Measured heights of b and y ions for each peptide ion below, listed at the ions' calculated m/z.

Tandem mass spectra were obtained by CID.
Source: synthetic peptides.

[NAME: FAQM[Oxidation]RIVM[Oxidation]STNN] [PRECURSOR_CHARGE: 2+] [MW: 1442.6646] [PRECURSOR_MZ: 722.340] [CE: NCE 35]
m/z | int % | Annotation
247.104 | 14 | y2
347.171 | 2 | b3
348.151 | 13 | y3
431.734 | 2 | b7++
435.183 | 25 | y4
475.740 | 2 | y8++
494.207 | 5 | b4
505.252 | 14 | b8++
549.258 | 5 | y9++
582.219 | 54 | y5
599.291 | 20 | b10++
613.287 | 17 | y10++
648.805 | 10 | y11++
650.308 | 11 | b5
656.313 | 100 | b11++
681.287 | 33 | y6
763.392 | 33 | b6
794.371 | 8 | y7
862.460 | 97 | b7
950.472 | 3 | y8
1009.496 | 83 | b8
1096.528 | 21 | b9
1097.508 | 14 | y9
1197.575 | 51 | b10
1311.618 | 1 | b11
END

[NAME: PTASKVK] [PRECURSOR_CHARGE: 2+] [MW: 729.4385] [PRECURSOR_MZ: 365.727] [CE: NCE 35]
m/z | int % | Annotation
147.113 | 2 | y1
199.108 | 10 | b2
270.145 | 4 | b3
357.177 | 100 | b4
461.308 | 2 | y4
485.272 | 1 | b5
532.345 | 22 | y5
584.340 | 4 | b6
633.393 | 9 | y6
END

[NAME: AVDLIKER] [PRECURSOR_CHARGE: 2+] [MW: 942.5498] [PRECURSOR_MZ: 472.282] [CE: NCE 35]
m/z | int % | Annotation
171.113 | 13 | b2
175.119 | 13 | y1
273.174 | 2 | y4++
286.140 | 39 | b3
304.162 | 16 | y2
329.716 | 17 | y5++
387.229 | 100 | y6++
399.224 | 19 | b4
432.257 | 61 | y3
436.764 | 26 | y7++
512.308 | 7 | b5
545.341 | 59 | y4
658.425 | 25 | y5
769.445 | 7 | b7
773.452 | 66 | y6
END